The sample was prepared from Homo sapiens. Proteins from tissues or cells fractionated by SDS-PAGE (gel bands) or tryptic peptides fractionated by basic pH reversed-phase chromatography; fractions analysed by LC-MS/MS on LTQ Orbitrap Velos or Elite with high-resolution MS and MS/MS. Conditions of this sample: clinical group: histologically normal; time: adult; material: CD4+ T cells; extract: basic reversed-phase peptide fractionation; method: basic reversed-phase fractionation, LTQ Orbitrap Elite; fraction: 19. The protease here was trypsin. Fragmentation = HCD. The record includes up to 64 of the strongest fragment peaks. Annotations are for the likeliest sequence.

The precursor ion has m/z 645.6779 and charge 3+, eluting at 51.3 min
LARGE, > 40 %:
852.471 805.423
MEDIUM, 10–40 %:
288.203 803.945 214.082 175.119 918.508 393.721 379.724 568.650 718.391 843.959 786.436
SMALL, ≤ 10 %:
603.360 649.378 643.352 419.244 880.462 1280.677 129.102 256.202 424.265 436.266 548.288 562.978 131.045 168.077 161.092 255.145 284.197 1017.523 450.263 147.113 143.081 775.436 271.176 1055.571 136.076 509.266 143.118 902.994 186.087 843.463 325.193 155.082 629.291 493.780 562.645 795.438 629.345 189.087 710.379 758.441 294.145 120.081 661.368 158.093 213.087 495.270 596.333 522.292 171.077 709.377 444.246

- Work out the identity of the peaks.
  175.12: y1
288.20: y2
419.24: y3
548.29: y4
661.37: y5
718.39: y6
805.42: y7
918.51: y8
1055.57: y9
1280.68: y11
775.44: y13++
803.95: y14++
852.47: y15++
568.65: y15+++
902.99: y16++
131.05: b1
880.46: b8
1017.52: b9
509.27: b9++
158.09: y1-NH3
271.18: y2-NH3
710.38: y12-NH3++
795.44: y14-NH3++
843.46: y15-H2O++
843.96: y15-NH3++
214.08: b2-H2O
155.08: int(PG)
424.27: int(PGLR)
649.38: int(PGLRPQ)

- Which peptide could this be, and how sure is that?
  [Carbamyl]-STPGLRPQHLSGLEMIR
Certainty: high, 99%